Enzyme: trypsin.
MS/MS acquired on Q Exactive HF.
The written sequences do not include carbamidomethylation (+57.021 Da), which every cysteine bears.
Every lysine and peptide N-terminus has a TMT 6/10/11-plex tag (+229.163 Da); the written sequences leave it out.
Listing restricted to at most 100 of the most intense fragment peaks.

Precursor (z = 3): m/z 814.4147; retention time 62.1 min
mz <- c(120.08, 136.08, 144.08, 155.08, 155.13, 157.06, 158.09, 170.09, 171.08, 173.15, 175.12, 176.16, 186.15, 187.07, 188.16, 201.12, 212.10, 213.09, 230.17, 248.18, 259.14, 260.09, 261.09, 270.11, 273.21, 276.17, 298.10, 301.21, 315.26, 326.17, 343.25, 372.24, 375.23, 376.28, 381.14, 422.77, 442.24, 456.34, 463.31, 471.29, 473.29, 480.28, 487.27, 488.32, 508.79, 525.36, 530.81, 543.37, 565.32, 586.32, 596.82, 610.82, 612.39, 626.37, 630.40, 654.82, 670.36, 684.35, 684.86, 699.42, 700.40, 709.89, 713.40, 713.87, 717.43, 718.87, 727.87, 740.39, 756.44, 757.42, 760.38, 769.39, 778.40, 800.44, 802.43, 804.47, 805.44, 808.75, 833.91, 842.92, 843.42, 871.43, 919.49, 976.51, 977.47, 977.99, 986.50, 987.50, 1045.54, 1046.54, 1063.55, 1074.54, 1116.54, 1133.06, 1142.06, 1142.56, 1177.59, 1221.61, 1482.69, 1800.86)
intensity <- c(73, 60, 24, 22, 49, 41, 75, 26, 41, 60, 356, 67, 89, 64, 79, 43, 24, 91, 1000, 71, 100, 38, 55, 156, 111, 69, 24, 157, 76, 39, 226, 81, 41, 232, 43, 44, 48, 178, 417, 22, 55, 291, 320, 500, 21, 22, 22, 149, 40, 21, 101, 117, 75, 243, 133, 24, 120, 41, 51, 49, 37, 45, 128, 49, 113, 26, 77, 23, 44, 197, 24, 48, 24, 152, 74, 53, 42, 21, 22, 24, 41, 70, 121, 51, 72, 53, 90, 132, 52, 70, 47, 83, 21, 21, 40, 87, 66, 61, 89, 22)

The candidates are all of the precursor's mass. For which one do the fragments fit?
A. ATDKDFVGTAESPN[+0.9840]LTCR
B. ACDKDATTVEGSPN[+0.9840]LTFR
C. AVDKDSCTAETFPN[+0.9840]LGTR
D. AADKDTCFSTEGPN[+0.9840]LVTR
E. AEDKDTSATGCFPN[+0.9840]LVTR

D, i.e. AADKDTCFSTEGPN[+0.9840]LVTR. Number of matched b and y ions: 2 for A, 5 for B, 3 for C, 24 for D and 8 for E.

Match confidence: high
Fragment annotation: 175.12 y1, 276.17 y2, 375.23 y3, 488.32 y4, 700.40 y6, 757.42 y7, 987.50 y9, 1074.54 y10, 1221.61 y11, 1482.69 y13, 977.99 y15++, 301.21 b1, 372.24 b2, 487.27 b3, 422.77 b4++, 480.28 b5++, 530.81 b6++, 610.82 b7++, 684.35 b8++, 727.87 b9++, 778.40 b10++, 842.92 b11++, 871.43 b12++, 977.47 b14++, 158.09 y1-NH3, 259.14 y2-NH3, 471.29 y4-NH3, 586.32 y5-NH3, 740.39 y7-NH3, 718.87 b9-H2O++, 769.39 b10-H2O++, 833.91 b11-H2O++, 273.21 a1, 808.75 parent-NH3+++, 270.11 int(GPN[+0.9840]), 326.17 int(PN[+0.9840]L), 120.08 imm F, 230.17 whole tag, 684.86 b8++ isotope, 843.42 b11++ isotope